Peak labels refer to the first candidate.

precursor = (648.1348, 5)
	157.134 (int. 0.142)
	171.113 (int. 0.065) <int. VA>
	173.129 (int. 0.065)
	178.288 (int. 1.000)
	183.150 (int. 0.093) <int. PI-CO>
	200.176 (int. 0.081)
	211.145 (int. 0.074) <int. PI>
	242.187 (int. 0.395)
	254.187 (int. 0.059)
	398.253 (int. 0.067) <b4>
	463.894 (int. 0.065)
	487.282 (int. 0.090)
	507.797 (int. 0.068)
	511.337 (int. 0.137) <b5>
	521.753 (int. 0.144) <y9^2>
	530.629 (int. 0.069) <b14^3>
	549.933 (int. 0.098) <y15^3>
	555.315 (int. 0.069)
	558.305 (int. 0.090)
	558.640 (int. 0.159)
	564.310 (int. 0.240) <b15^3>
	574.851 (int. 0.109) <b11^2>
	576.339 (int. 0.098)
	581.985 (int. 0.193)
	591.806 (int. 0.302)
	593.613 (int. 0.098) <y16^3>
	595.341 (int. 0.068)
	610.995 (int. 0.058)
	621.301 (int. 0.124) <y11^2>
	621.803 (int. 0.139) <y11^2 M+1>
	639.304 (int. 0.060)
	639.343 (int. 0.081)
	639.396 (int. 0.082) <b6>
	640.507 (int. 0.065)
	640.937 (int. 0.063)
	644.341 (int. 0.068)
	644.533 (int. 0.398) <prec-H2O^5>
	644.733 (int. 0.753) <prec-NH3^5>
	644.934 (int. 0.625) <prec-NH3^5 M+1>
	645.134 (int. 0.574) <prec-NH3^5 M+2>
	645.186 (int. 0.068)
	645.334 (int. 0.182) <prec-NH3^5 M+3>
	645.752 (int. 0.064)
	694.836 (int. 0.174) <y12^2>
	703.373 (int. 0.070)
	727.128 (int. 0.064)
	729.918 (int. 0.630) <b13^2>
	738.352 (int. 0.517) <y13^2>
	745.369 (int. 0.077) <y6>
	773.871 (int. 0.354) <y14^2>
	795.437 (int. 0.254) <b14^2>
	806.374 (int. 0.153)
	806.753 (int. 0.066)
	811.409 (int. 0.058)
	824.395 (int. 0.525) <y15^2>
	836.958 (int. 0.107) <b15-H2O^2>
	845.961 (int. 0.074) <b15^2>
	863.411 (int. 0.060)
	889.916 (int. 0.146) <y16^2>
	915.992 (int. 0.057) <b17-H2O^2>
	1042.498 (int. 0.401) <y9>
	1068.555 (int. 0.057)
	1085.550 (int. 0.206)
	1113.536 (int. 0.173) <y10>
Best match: RVAAIQNGKPIFYMTASFQAPEAGFEHQK
Reliability: 0.90
Lower-ranked matches: none found
Formula: C147H222N40O41S; Intensity explained: 64%; Bonds covered: 13 of 28; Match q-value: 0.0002; Protein: Acyl-CoA thioesterase 2 (tesB, P0AGG3); Observed mass: 3235.638 Da

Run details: Sampled organism(s): Escherichia coli. The digesting enzyme was trypsin. These are HCD spectra acquired on Orbitrap Fusion Lumos.